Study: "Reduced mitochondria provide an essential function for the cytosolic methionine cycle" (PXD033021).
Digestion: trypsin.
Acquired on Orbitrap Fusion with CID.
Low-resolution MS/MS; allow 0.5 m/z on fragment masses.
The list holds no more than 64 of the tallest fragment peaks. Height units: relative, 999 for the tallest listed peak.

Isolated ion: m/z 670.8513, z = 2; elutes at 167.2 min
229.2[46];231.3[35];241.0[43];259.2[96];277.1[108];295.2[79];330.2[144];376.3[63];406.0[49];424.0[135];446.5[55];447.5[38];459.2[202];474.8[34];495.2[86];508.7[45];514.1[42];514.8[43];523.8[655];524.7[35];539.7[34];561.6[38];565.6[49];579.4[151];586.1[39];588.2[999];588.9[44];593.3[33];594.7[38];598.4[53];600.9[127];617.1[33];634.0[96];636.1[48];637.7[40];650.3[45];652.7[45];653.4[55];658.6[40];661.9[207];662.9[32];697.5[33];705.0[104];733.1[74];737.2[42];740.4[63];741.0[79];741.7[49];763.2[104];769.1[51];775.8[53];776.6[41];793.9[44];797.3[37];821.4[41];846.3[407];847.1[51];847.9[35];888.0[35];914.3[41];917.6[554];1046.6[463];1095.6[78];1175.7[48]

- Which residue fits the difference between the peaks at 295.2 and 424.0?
  With a residue mass of 129.0, glutamate (E) matches the gap of 128.8.

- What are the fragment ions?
  277.1 y2-H2O | 295.2 y2 | 424.0 y3 | 495.2 y4 | 661.9 precursor-H2O++ | 846.3 b5 | 917.6 b6 | 1046.6 b7 | 1175.7 b8

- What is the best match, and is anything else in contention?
  #1 (tmt)-LQDFLAEEF: 0.99

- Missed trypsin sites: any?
  The peptide contains none.

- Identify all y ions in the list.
  y2, y3 and y4.